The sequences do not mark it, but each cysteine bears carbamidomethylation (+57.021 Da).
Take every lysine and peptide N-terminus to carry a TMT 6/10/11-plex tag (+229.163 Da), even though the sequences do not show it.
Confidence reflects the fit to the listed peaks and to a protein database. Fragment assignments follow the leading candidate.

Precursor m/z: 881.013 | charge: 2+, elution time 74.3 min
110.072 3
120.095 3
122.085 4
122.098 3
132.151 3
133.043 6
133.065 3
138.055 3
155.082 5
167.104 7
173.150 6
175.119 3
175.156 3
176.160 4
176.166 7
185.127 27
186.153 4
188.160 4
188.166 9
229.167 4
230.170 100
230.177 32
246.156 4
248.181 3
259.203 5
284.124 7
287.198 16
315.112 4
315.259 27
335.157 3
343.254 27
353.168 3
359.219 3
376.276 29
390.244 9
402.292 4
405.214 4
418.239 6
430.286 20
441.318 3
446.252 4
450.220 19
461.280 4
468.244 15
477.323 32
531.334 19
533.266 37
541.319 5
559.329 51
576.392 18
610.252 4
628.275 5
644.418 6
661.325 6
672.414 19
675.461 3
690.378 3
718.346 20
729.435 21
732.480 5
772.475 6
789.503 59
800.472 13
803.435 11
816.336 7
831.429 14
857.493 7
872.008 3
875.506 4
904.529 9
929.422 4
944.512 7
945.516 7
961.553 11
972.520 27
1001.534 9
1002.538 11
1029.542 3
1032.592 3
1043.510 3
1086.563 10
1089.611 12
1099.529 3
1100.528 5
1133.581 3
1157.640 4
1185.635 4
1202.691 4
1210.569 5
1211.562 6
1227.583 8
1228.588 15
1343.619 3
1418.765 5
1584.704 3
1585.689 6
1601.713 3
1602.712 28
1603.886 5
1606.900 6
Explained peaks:
y1+: 376.28
y2+: 477.32
y3+: 576.39
y4+: 675.46
y5+: 732.48
y6+: 789.50
y7+: 904.53
y8+: 961.55
y9+: 1032.59
y10+: 1089.61
y11+: 1202.69
y13+: 1418.77
b1+: 343.25
b2+: 430.29
b3+: 559.33
b4+: 672.41
b5+: 729.44
b6+: 800.47
b7+: 857.49
b8+: 972.52
b9+: 1029.54
b10+: 1086.56
b11+: 1185.64
y6-NH3+: 772.48
b3-H2O+: 541.32
a1+: 315.26
a2+: 402.29
a3+: 531.33
a4+: 644.42
a11+: 1157.64
precursor-H2O++: 872.01
cleaved tag: 230.17
Possible sequences:
#1 ISELGAGN(+0.98)GGVVTK, 0.99
Mods: deamidation on N8; Chemical formula: C71[13C]8H135N17[15N]2O25; Monoisotopic mass: 1760.0086 Da; Matched intensity: 53%; Bond coverage: 13 of 13; From protein: Dual specificity mitogen-activated protein kinase kinase 2 (MAP2K2, P36507); Position in protein: 75-88; Taxon: Homo sapiens; Measured neutral mass: 1760.011 Da; Order taken from the database: none

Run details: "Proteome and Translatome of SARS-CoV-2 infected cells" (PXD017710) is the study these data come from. In terms of species, the sample is from Homo sapiens. Experimental condition: run type: fraction series; material: cells; fraction: 4. Proteolytic enzyme: trypsin. Instrument and fragmentation method: Q Exactive HF, HCD.